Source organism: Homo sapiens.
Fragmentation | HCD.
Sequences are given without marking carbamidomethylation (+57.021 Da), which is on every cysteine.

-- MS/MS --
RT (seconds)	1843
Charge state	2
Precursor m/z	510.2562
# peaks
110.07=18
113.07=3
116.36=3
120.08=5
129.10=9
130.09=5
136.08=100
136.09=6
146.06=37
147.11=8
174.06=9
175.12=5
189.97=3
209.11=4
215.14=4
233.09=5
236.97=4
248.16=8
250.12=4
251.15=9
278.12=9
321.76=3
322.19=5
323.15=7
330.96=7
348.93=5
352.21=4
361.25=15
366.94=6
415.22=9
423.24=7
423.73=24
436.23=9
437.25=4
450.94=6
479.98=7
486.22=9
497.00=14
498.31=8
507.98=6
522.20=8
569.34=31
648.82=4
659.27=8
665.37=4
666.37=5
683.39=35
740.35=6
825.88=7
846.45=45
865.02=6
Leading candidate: [+42.0106]-MYNAHLTK
Estimated probability: 0.99
Modifications: acetylation on the N-terminus
Formula: C45H70N12O13S
Matched intensity: 76%
Protein match: Pseudouridylate synthase TRUB2, mitochondrial (TRUB2, O95900)
Location: 119-126
Taxon: Homo sapiens
Labelled peaks: [(147.11, "y1"), (248.16, "y2"), (361.25, "y3"), (498.31, "y4"), (569.34, "y5"), (683.39, "y6"), (846.45, "y7"), (423.73, "y7++"), (174.06, "b1"), (522.20, "b4"), (659.27, "b5"), (129.10, "y1-H2O"), (130.09, "y1-NH3"), (666.37, "y6-NH3"), (415.22, "y7-NH3++"), (146.06, "a1"), (209.11, "internal-AH"), (215.14, "internal-LT"), (250.12, "internal-YN-CO"), (251.15, "internal-HL"), (278.12, "internal-YN"), (323.15, "internal-NAH"), (423.24, "internal-AHLT"), (436.23, "internal-NAHL"), (110.07, "imm H"), (136.08, "imm Y")]